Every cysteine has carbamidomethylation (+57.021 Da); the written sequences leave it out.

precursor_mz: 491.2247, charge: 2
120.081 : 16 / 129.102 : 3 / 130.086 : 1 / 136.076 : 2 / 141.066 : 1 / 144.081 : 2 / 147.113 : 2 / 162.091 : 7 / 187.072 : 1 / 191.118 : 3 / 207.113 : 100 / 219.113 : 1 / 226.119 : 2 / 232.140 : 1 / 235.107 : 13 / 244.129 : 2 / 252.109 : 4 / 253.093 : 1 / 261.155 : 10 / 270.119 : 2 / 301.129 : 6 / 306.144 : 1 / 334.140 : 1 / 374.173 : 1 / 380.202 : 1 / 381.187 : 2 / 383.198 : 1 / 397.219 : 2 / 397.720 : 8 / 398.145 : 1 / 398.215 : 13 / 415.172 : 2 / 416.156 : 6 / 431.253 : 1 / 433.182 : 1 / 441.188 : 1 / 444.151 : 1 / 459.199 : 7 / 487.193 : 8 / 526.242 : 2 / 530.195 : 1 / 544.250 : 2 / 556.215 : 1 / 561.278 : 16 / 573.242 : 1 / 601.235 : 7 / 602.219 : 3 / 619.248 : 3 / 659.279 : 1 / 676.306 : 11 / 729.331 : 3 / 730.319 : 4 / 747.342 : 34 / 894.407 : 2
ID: SFADYHNK (confidence 99%)
Mods: none | Elemental formula: C44H60N12O14 | Monoisotopic mass: 980.4352 Da | Intensity explained: 82% | Bonds covered: 7 of 7 | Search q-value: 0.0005
Assignments: 120.08 (immonium F), 129.10 (y1-H2O), 130.09 (y1-NH3), 136.08 (immonium Y), 147.11 (y1), 187.07 (internal AD), 191.12 (internal FA-CO), 207.11 (a2), 219.11 (internal FA), 235.11 (b2), 244.13 (y2-NH3), 252.11 (internal HN), 261.16 (y2), 301.13 (internal YH), 306.14 (b3), 334.14 (internal FAD), 374.17 (y6^2), 380.20 (y3-H2O), 381.19 (y3-NH3), 398.22 (y3), 415.17 (internal YHN), 416.16 (internal DYH), 487.19 (internal ADYH), 530.20 (internal DYHN), 544.25 (y4-NH3), 561.28 (y4), 659.28 (y5-NH3), 676.31 (y5), 729.33 (y6-H2O), 730.32 (y6-NH3), 747.34 (y6), 894.41 (y7)

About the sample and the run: Digested with trypsin. Acquired on Orbitrap Fusion.